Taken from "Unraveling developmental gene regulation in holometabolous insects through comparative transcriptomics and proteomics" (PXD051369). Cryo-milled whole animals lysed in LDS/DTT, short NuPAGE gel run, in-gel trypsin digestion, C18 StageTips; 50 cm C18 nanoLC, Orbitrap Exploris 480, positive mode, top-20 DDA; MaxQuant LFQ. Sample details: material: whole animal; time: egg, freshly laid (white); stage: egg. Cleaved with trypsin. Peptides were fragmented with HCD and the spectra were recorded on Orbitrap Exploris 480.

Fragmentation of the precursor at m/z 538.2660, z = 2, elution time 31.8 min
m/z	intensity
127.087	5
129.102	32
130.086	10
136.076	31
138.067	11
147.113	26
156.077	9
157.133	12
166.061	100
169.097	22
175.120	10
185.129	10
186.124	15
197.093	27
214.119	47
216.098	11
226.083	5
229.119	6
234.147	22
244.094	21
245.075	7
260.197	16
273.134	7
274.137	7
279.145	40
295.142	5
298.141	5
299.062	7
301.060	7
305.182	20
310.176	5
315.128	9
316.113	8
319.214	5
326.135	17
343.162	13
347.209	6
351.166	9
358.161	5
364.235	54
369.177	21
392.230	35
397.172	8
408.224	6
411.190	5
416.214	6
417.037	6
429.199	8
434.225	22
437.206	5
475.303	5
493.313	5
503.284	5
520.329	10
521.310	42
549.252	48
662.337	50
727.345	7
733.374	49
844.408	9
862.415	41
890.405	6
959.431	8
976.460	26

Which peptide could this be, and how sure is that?
VNEAIDEASK (prob. 0.99)

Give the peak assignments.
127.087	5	unassigned
129.102	32	y1-H2O
130.086	10	y1-NH3
136.076	31	unassigned
138.067	11	unassigned
147.113	26	y1
156.077	9	unassigned
157.133	12	internal AI-CO
166.061	100	unassigned
169.097	22	unassigned
175.120	10	unassigned
185.129	10	internal AI
186.124	15	a2
197.093	27	b2-NH3
214.119	47	b2
216.098	11	internal NE-CO
226.083	5	internal NE-H2O
229.119	6	internal ID
234.147	22	y2
244.094	21	internal NE
245.075	7	internal DE
260.197	16	unassigned
273.134	7	unassigned
274.137	7	unassigned
279.145	40	unassigned
295.142	5	unassigned
298.141	5	unassigned
299.062	7	unassigned
301.060	7	unassigned
305.182	20	y3
310.176	5	unassigned
315.128	9	internal NEA
316.113	8	internal DEA
319.214	5	unassigned
326.135	17	b3-NH3
343.162	13	b3
347.209	6	unassigned
351.166	9	unassigned
358.161	5	internal IDE
364.235	54	unassigned
369.177	21	unassigned
392.230	35	unassigned
397.172	8	b4-NH3
408.224	6	unassigned
411.190	5	unassigned
416.214	6	y4-H2O
417.037	6	unassigned
429.199	8	internal EAID
434.225	22	y4
437.206	5	unassigned
475.303	5	unassigned
493.313	5	unassigned
503.284	5	unassigned
520.329	10	unassigned
521.310	42	unassigned
549.252	48	y5
662.337	50	y6
727.345	7	unassigned
733.374	49	y7
844.408	9	y8-H2O
862.415	41	y8
890.405	6	unassigned
959.431	8	y9-NH3
976.460	26	y9

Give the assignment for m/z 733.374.
The identity of the m/z 733.374 peak is y7: the last 7 residues (AIDEASK), charge 1+.

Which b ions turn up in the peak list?
b2 and b3.

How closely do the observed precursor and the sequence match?
Theory gives m/z 538.2669; the error is then -1.7 ppm.